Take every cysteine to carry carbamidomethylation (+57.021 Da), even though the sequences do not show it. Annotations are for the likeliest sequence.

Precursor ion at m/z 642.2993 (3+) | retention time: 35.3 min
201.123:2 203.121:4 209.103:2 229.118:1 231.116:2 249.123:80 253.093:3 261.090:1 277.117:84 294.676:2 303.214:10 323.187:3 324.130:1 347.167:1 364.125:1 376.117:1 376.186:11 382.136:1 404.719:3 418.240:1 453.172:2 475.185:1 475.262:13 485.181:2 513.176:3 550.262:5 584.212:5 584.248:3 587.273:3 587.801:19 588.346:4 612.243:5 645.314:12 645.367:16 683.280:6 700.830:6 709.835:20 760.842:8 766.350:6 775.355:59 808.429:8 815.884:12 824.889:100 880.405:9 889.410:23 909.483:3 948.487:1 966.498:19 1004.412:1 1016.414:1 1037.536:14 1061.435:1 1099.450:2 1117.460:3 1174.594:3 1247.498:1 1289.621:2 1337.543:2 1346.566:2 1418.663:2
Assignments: 303.214 = y2; 418.240 = y3; 475.262 = y4; 588.346 = y5; 294.676 = y5++; 645.367 = y6; 323.187 = y6++; 808.429 = y7; 404.719 = y7++; 909.483 = y8; 966.498 = y9; 1037.536 = y10; 1174.594 = y11; 587.801 = y11++; 1289.621 = y12; 645.314 = y12++; 1418.663 = y13; 709.835 = y13++; 775.355 = y14++; 824.889 = y15++; 550.262 = y15+++; 889.410 = y16++; 277.117 = b2; 376.186 = b3; 1016.414 = b9; 1117.460 = b10; 1337.543 = b12; 948.487 = y9-H2O; 700.830 = y13-H2O++; 766.350 = y14-H2O++; 815.884 = y15-H2O++; 880.405 = y16-H2O++; 1099.450 = b10-H2O; 249.123 = a2; 201.123 = EV-CO internal; 203.121 = VM-CO internal; 209.103 = HA internal; 229.118 = EV internal; 231.116 = VM internal; 253.093 = DH internal; 261.090 = ME internal; 324.130 = DHA internal; 364.125 = EDH-H2O internal; 376.117 = MED internal; 382.136 = EDH internal; 453.172 = EDHA internal; 475.185 = VMED internal; 513.176 = MEDH internal
Call: FEVMEDHAGTYGLGDRK (confidence 99%)
Molecular formula: C83H125N23O28S
Monoisotopic mass: 1923.8785 Da
Share of listed intensity explained: 94%
Cleavages seen: 15 of 16
Protein's organism: Homo sapiens
Precursor neutral mass: 1923.876 Da
Specificity: one end was not made by the enzyme
Residues the ladder does not order: R16-K17

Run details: Taxon: Homo sapiens. Sample details: material: recombinant tau protein; treatment: GSK3β in vitro phosphorylation; tau isoform: 2N4R. Proteins were proteolysed with trypsin. MS instrument: Orbitrap Exploris 480 | fragmentation: HCD.